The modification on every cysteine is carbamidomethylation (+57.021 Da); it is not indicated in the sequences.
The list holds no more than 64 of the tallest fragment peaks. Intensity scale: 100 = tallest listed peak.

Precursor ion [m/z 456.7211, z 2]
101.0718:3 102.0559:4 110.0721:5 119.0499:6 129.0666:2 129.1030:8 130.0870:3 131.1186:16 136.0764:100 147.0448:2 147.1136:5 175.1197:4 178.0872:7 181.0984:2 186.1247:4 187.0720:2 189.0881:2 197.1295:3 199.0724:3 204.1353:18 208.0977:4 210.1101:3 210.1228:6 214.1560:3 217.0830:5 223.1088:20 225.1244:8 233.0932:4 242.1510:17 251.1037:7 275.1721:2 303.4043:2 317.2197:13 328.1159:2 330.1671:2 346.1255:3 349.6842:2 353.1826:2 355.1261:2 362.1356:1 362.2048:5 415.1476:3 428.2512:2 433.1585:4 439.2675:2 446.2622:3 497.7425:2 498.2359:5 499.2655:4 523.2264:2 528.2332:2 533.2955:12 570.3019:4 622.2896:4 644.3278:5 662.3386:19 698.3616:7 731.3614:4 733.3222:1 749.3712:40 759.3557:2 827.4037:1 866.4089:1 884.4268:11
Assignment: YSESELGK [very strong]
Elemental formula: C39H61N9O16; Mass error: +4.4 ppm; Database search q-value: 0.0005; From protein: Mitochondrial import inner membrane translocase subunit Tim10 (Tim10, Q9W2D6); Taxon: Drosophila melanogaster; Measured neutral mass: 911.428 Da; Residues whose order the peaks leave open: none
Marked peaks:
102.06 imm. E
129.10 y1-H2O
130.09 y1-NH3
136.08 imm. Y
147.11 y1
186.12 y2-H2O
189.09 int SE-CO
199.07 int SE-H2O
204.14 y2
217.08 int SE
223.11 a2
233.09 b2-H2O
251.10 b2
317.22 y3
328.12 int ESE-H2O
330.17 int SEL
346.13 int ESE
362.14 b3-H2O
428.25 y4-H2O
433.16 int SESE
446.26 y4
533.30 y5
644.33 y6-H2O
662.34 y6
731.36 y7-H2O
749.37 y7

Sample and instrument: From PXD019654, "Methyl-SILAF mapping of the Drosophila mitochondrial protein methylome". Material from Drosophila melanogaster was analysed. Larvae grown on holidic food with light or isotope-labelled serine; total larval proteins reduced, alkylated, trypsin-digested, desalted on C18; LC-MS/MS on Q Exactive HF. Protease: trypsin. Ions fragmented via HCD.